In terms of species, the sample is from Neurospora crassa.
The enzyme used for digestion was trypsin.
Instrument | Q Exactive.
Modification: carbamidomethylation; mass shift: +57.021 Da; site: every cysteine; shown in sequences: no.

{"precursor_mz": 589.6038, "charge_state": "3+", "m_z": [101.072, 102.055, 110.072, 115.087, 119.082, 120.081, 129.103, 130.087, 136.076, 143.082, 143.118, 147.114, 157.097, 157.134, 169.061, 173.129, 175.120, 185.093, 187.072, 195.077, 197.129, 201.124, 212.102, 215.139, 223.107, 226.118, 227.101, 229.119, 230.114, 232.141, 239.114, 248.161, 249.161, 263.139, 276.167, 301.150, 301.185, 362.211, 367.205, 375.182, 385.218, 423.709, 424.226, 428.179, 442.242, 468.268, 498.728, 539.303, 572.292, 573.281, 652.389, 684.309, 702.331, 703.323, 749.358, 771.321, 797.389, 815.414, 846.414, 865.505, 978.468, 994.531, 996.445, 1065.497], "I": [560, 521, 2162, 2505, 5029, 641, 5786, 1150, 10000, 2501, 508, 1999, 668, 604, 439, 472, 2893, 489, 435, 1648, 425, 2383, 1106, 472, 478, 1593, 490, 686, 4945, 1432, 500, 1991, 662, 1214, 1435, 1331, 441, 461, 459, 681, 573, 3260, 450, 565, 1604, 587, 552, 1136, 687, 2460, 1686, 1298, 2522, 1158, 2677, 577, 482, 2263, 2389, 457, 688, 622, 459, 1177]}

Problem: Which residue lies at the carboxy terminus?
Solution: Lysine [K].

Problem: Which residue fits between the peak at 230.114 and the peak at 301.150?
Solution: A gap of 71.036 fits alanine (A), residue mass 71.037.

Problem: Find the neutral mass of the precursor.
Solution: With 1.00728 as the proton mass, (m/z − 1.00728) × 3 = 1765.790 Da.

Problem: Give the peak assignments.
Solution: 136.076 Imm-Y; 129.103 y1-H2O; 230.114 b2; 702.331 y6; 115.087 int. AA-CO; 143.082 int. AA; 573.281 y5; 815.414 y7; 110.072 Imm-H; 147.114 y1; 248.161 y2; 442.242 y4; 301.150 b3; 684.309 y6-H2O; 1065.497 b11; 130.087 y1-NH3; 212.102 b2-H2O; 978.468 y8; 771.321 b9-H2O; 385.218 y3; 101.072 Imm-Q; 102.055 Imm-E; 239.114 int. HT; 797.389 y7-H2O; 367.205 y3-H2O; 424.226 y4-H2O; 187.072 int. AD

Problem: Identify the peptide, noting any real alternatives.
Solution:
1. TQAAADGSSYLEMGHTK (99%)

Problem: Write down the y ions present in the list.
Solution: y1, y2, y3, y4, y5, y6, y7 and y8.